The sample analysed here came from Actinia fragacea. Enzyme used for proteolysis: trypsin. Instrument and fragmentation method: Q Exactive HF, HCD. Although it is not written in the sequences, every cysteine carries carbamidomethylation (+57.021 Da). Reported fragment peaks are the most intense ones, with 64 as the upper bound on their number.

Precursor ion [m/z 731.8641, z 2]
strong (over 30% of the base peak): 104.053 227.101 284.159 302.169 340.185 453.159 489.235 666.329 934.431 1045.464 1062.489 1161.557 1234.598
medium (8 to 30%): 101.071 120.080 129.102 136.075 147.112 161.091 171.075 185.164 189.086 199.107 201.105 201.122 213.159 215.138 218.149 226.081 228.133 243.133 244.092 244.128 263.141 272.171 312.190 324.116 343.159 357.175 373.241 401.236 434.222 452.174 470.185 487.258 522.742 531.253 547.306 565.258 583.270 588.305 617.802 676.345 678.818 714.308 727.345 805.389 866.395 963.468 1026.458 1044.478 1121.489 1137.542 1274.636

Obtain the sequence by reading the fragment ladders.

Precursor (2+) at m/z 731.8641: neutral mass 1461.714 Da.

For the y series, read from the C-terminus and start from water plus a proton (19.018):
y1 147.112: +128.094 = K
y2 218.149: +71.037 = A
y4 434.222: +216.073 = a gap (could be D + T, or E + S, in either order)
y5 547.306: +113.084 = L/I
y6 676.345: +129.039 = E
y7 805.389: +129.044 = E
y8 934.431: +129.042 = E
y9 1062.489: +128.058 = Q
y10 1161.557: +99.068 = V
y11 1274.636: +113.079 = L/I
What is left from the last y ion to MH+: 188.08 = a gap (could be S + T, in either order)

b series, N-terminal residue first, counted from a proton (1.007):
b2 189.086: +188.079 = a gap (could be G + M, or S + T, in either order)
b3 302.169: +113.083 = L/I
b4 401.236: +99.067 = V

These singly charged ions give only part of the sequence: <gap 188.079>LVQEEEL<gap 216.073>AK. Read L as L or I.

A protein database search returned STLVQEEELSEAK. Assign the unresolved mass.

ST accounts for the 188.079 gap (calc. 188.080).
SE accounts for the 216.073 gap (calc. 216.075).
Its calculated mass is 1461.720 Da, and the precursor gives 1461.714.

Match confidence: secure, 99%
Fragment matches: imm(Q) at 101.071; y1-H2O at 129.102; y1 at 147.112; a2 at 161.091; b2-H2O at 171.075; b2 at 189.086; y2-NH3 at 201.122; y2 at 218.149; b3-H2O at 284.159; b3 at 302.169; internal VQE at 357.175; a4 at 373.241; b4 at 401.236; y4 at 434.222; y9-H2O^2 at 522.742; y5 at 547.306; y6 at 676.345; y7 at 805.389; y8 at 934.431; y9-H2O at 1044.478; y9-NH3 at 1045.464; y9 at 1062.489; y10 at 1161.557; y11 at 1274.636